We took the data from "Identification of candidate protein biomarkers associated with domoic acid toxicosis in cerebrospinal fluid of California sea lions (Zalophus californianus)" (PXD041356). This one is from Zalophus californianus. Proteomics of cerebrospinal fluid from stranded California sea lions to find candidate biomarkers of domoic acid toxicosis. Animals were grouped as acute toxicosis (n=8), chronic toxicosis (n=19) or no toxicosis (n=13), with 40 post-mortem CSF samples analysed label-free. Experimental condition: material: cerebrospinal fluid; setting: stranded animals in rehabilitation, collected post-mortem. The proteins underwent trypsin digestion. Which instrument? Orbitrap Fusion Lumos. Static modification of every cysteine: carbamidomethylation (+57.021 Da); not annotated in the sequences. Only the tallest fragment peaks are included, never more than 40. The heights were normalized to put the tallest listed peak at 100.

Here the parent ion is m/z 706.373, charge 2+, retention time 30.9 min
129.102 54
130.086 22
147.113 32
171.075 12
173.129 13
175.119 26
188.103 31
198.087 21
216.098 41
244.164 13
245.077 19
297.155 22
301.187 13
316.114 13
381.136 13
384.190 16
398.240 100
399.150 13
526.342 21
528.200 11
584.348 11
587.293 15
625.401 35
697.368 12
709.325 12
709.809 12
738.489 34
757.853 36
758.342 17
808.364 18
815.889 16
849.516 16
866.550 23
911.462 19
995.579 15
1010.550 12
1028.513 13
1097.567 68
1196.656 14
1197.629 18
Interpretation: EDATEQIVKPGPK
Estimated confidence: 90%
Close rivals: none close
PTMs: none; Formula: C61H102N16O22; Matched intensity: 50%; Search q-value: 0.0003; Protein: LOW QUALITY PROTEIN: microtubule-associated protein 1A (MAP1A, A0A6J2BBF2); Protein positions: 1280-1292; Organism: Zalophus californianus; Precursor neutral mass: 1410.731 Da; Order not shown by the fragments: E1-D2
Ions assigned:
129.102 54 y1-H2O
130.086 22 y1-NH3
147.113 32 y1
171.075 12 unassigned
173.129 13 unassigned
175.119 26 unassigned
188.103 31 unassigned
198.087 21 unassigned
216.098 41 unassigned
244.164 13 y2
245.077 19 b2
297.155 22 unassigned
301.187 13 y3
316.114 13 b3
381.136 13 unassigned
384.190 16 unassigned
398.240 100 y4
399.150 13 b4-H2O
526.342 21 y5
528.200 11 b5-H2O
584.348 11 y11++
587.293 15 unassigned
625.401 35 y6
697.368 12 p-H2O++
709.325 12 unassigned
709.809 12 unassigned
738.489 34 y7
757.853 36 unassigned
758.342 17 unassigned
808.364 18 unassigned
815.889 16 unassigned
849.516 16 y8-NH3
866.550 23 y8
911.462 19 unassigned
995.579 15 y9
1010.550 12 unassigned
1028.513 13 unassigned
1097.567 68 unassigned
1196.656 14 unassigned
1197.629 18 unassigned